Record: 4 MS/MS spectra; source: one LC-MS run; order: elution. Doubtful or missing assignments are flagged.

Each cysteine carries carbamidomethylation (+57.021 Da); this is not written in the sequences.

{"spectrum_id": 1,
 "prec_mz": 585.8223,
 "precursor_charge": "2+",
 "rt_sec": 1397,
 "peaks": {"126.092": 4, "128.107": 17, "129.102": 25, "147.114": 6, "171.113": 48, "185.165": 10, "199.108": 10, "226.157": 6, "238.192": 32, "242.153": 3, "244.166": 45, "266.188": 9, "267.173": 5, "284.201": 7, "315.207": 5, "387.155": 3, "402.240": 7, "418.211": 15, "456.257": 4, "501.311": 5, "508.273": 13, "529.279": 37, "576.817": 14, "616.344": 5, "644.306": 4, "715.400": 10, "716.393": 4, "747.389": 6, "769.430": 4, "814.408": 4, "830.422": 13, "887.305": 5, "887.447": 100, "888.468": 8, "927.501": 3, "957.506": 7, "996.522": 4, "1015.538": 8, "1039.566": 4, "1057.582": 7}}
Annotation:
m/z 128.107: a1+
m/z 129.102: y1-H2O+
m/z 147.114: y1+
m/z 226.157: y2-H2O+
m/z 242.153: y5-H2O++
m/z 244.166: y2+
m/z 266.188: b2-H2O+
m/z 267.173: b2-NH3+
m/z 284.201: b2+
m/z 315.207: y3+
m/z 402.240: y4+
m/z 501.311: y5+
m/z 508.273: y10++
m/z 576.817: precursor-H2O++
m/z 715.400: y7+
m/z 830.422: y8+
m/z 887.447: y9+
m/z 1015.538: y10+
Proposed sequence: (+42.01)-IKGDVDVSAPK
Conf.: 99%

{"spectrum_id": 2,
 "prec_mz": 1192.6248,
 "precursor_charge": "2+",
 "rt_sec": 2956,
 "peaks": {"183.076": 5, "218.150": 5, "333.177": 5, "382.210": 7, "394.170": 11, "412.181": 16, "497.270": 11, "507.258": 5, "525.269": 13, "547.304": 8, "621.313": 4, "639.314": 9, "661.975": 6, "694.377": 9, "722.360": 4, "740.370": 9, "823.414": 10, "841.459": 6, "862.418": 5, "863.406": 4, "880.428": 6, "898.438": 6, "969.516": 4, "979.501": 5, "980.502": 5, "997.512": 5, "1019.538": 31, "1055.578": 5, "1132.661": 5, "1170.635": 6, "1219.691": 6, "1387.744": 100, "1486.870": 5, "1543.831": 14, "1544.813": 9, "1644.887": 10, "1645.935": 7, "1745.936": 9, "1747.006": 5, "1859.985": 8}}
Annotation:
m/z 183.076: b2-H2O+
m/z 218.150: y2+
m/z 333.177: y3+
m/z 382.210: internal-PGLN
m/z 394.170: b5-H2O+
m/z 412.181: b5+
m/z 497.270: a6+
m/z 507.258: b6-H2O+
m/z 525.269: b6+
m/z 547.304: y5+
m/z 639.314: b7+
m/z 694.377: y6+
m/z 722.360: b8-H2O+
m/z 740.370: b8+
m/z 823.414: y7+
m/z 880.428: b10-H2O+
m/z 898.438: b10+
m/z 979.501: b11-H2O+
m/z 980.502: b11-H2O+ M+1
m/z 997.512: b11+
m/z 1019.538: y9+
m/z 1387.744: y13+
m/z 1543.831: y15+
m/z 1544.813: b17-NH3+
m/z 1644.887: y16+
m/z 1745.936: y17+
m/z 1859.985: y18+
Proposed sequence: (+42.01)-ASGPGLNTTGVPASLPVEFTIDAK
Conf.: 99%

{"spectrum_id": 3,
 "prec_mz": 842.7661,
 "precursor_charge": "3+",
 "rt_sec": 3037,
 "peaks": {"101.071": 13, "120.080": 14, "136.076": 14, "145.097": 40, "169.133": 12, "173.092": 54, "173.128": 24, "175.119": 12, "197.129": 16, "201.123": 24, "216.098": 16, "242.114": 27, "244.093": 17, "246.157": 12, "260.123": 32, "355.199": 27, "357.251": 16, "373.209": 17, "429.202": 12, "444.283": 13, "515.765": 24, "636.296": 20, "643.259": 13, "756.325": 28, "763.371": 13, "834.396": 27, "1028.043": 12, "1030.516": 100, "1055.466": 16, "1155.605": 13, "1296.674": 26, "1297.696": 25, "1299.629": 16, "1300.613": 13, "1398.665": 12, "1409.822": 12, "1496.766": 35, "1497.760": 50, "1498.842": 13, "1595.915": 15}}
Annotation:
m/z 101.071: imm Q
m/z 120.080: imm F
m/z 136.076: imm Y
m/z 145.097: a2+
m/z 173.092: b2+
m/z 242.114: b3-H2O+
m/z 260.123: b3+
m/z 355.199: b4-H2O+
m/z 357.251: y3+
m/z 373.209: b4+
m/z 444.283: y4+
m/z 1296.674: y10+
m/z 1496.766: y12+
m/z 1497.760: y12+ M+1
Proposed sequence: TASLVDQSQVSLYEYFHISPIK with an M+1 precursor
Conf.: 75%
Also possible: TASLVDQ(+0.98)SQVSLYEYFHISPIK (confidence 10%); TASLVDQSQ(+0.98)VSLYEYFHISPIK (confidence 5%)

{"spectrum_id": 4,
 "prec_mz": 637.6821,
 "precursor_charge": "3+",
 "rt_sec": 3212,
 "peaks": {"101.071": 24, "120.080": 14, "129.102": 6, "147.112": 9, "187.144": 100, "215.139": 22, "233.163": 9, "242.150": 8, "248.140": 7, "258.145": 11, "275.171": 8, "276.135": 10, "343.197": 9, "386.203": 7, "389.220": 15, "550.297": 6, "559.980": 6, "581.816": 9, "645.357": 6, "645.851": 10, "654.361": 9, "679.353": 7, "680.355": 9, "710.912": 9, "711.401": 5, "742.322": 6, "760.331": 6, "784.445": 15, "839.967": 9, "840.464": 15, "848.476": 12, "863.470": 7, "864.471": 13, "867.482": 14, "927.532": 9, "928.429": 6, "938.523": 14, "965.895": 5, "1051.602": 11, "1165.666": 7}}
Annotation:
m/z 101.071: imm Q
m/z 120.080: imm F
m/z 147.112: y1+
m/z 187.144: a2+
m/z 215.139: b2+
m/z 248.140: internal-QF-CO
m/z 258.145: y2-NH3+
m/z 275.171: y2+
m/z 276.135: internal-QF
m/z 343.197: b3+
m/z 386.203: y3-NH3+
m/z 581.816: b10-H2O++
m/z 645.357: y11-H2O++
m/z 645.851: y11-NH3++
m/z 654.361: y11++
m/z 710.912: y12++
m/z 784.445: y13++
m/z 839.967: y14-NH3++
m/z 840.464: y14-NH3++ M+1
m/z 848.476: y14++
m/z 867.482: y7+
m/z 938.523: y8+
m/z 1051.602: y9+
Proposed sequence: TLQFIQQLAHDLVQQK with an M+1 precursor
Conf.: 80%
Also possible: TLQ(+0.98)FIQQLAHDLVQQK (confidence 5%)

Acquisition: The origin of the sample is Homo sapiens. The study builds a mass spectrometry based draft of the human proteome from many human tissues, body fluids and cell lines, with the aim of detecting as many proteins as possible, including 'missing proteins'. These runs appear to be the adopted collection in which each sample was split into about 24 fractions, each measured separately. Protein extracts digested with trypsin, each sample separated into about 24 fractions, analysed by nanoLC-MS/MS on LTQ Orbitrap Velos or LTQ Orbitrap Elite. Proteolytic enzyme: trypsin. Ion dissociation was performed by HCD.